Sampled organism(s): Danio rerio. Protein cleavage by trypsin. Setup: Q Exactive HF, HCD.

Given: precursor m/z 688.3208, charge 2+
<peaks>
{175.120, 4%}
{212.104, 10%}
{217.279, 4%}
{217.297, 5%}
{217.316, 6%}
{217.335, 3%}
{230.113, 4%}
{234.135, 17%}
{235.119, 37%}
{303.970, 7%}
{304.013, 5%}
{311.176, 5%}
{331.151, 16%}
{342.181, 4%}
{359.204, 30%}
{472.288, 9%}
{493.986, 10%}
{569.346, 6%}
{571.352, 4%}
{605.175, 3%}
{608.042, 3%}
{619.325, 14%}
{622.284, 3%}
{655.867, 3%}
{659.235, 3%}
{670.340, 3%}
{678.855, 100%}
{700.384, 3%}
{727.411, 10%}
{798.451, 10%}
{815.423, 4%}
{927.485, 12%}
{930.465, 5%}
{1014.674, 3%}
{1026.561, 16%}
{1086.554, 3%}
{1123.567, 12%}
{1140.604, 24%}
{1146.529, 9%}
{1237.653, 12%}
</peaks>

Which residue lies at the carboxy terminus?
Arginine (R).

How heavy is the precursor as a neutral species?
First m/z − 1.00728, then × 2: 1374.627 Da.

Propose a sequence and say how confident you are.
QTTDDDEVIPSR [0.99]

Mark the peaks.
175.120 → y1+
212.104 → b2-H2O+
230.113 → b2+
342.181 → y3-NH3+
359.204 → y3+
472.288 → y4+
571.352 → y5+
815.423 → y7+
930.465 → y8+
1146.529 → y10+

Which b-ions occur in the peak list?
b2.

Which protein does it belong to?
Tyrosine--tRNA ligase, cytoplasmic (yars1, Q6TGS6), residues 357 to 368.

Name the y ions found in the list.
y1, y3, y4, y5, y7, y8 and y10.

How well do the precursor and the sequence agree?
The theoretical m/z is 688.3204, which gives an error of +0.5 ppm.